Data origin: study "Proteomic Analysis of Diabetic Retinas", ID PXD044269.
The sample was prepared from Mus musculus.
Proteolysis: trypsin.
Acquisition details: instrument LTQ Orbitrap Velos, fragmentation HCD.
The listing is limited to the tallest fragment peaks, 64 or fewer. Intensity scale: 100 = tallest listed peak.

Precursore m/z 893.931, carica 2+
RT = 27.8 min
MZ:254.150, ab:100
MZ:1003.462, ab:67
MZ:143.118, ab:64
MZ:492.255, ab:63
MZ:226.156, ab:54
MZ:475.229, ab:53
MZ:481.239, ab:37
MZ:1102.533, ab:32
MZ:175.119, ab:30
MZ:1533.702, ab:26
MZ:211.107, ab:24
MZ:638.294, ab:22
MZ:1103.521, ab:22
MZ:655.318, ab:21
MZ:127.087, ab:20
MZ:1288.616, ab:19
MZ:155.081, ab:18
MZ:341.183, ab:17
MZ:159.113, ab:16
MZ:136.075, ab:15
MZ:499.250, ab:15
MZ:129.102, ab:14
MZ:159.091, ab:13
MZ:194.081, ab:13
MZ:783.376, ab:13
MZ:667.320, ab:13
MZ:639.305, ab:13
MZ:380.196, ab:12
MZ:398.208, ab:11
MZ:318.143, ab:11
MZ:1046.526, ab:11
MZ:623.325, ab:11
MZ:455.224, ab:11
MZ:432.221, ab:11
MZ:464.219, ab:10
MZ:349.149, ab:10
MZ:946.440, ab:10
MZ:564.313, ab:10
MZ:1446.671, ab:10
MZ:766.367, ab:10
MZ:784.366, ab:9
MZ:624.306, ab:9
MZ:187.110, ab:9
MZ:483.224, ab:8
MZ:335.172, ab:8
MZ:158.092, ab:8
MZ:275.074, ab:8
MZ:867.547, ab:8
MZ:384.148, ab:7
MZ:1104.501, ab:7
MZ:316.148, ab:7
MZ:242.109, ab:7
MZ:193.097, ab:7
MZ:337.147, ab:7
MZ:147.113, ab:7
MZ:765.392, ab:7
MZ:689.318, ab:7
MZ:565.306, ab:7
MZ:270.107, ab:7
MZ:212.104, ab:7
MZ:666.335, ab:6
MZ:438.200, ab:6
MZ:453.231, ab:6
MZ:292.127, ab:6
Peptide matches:
  [+26.0157]-VQSGTWVGYQYPGYR, 90%
Modified residues: an acetaldehyde adduct on the N-terminus | Share of listed intensity explained: 63% | Bond coverage: 10 of 14 | From protein: Beta-crystallin B2 (Crybb2, P62696) | Residues: 146-160 | Species: Mus musculus | Precursor neutral mass: 1785.847 Da | Residues the ladder does not order: V1-Q2, G4-T5, P12-Y14
Interpreted peaks: int(PG-CO) 127.087, Y immonium 136.075, int(PG) 155.081, y1-NH3 158.092, W immonium 159.091, y1 175.119, a2 226.156, b2 254.150, int(YQ) 292.127, int(YPG) 318.143, b3 341.183, int(GYQ) 349.149, b4-H2O 380.196, y4-NH3 475.229, b5-H2O 481.239, y4 492.255, b5 499.250, y5-NH3 638.294, y5 655.318, b6-H2O 667.320, y6 783.376, y7 946.440, y8 1003.462, y9 1102.533, y10 1288.616, y12 1446.671, y13 1533.702